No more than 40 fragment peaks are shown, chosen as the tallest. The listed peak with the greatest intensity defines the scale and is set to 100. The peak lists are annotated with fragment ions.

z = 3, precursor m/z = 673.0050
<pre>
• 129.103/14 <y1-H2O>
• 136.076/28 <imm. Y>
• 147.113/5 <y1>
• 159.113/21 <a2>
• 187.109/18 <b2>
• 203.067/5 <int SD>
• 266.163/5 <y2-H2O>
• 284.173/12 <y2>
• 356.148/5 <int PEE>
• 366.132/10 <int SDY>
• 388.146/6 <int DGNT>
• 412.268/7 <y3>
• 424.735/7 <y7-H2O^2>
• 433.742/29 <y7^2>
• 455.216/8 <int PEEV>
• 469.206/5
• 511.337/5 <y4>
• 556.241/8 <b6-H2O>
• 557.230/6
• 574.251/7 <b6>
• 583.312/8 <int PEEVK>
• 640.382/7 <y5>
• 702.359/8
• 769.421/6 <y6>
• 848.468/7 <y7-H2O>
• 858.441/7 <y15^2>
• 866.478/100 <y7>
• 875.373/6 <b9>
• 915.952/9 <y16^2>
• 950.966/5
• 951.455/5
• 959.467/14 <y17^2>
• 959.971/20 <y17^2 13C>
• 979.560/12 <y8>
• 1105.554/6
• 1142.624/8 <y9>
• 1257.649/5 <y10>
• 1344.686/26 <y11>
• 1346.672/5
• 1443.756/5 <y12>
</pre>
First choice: VSDGNTVSDYLPEEVKHK
Assignment confidence: 99%
Modifications: none
Molecular formula: C87H137N23O32
Theoretical neutral mass: 2015.9800 Da
Share of listed intensity explained: 92%
Backbone bonds with an ion: 15 of 17
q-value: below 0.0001
From protein: Elongation factor G (DEACI_2069, A0A8S0VWZ4)
Taxon: Acididesulfobacillus acetoxydans

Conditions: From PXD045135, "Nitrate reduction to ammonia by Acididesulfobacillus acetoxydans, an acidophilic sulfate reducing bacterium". The sample was taken from Acididesulfobacillus acetoxydans. The sample: strain: DSM 29876; material: cells; medium: anoxic basal medium with glycerol and yeast extract; time: mid-exponential phase; treatment: sulfate as electron acceptor (20 mM sulfate). Proteins were cut into peptides with trypsin. Run on Orbitrap Exploris 480, fragmented with HCD.